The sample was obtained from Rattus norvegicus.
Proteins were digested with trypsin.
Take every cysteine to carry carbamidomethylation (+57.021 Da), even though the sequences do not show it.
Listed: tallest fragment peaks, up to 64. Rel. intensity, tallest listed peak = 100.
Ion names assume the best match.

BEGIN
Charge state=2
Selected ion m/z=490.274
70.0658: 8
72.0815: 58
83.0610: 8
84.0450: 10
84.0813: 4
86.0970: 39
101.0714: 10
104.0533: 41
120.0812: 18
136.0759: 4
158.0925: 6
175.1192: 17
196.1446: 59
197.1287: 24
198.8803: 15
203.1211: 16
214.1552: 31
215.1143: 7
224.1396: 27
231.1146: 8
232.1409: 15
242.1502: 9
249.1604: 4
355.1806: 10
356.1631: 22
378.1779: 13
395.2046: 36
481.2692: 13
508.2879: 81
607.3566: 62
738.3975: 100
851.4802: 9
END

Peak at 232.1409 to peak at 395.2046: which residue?
The step is 163.0637; tyrosine (Y) has residue mass 163.0633 and matches it.

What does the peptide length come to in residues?
Length: 8 residues.

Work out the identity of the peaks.
175.1192: y1 | 232.1409: y2 | 395.2046: y3 | 508.2879: y4 | 607.3566: y5 | 738.3975: y6 | 851.4802: y7 | 242.1502: b2 | 158.0925: y1-17 | 215.1143: y2-17 | 378.1779: y3-17 | 224.1396: b2-18 | 355.1806: b3-18 | 356.1631: b3-17 | 101.0714: a1 | 214.1552: a2 | 481.2692: parent-18^2 | 203.1211: internal-MV-28 | 231.1146: internal-MV | 72.0815: Imm-V | 84.0450: Imm-Q-17 | 86.0970: Imm-L/I | 104.0533: Imm-M | 136.0759: Imm-Y

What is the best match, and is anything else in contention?
QLMVLYGR
Estimated confidence: 0.99

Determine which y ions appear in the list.
y1, y2, y3, y4, y5, y6 and y7.

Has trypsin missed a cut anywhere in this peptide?
No missed cleavages.

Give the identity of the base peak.
For m/z 738.3975, the assignment is y6: the last 6 residues (MVLYGR), charge 1+.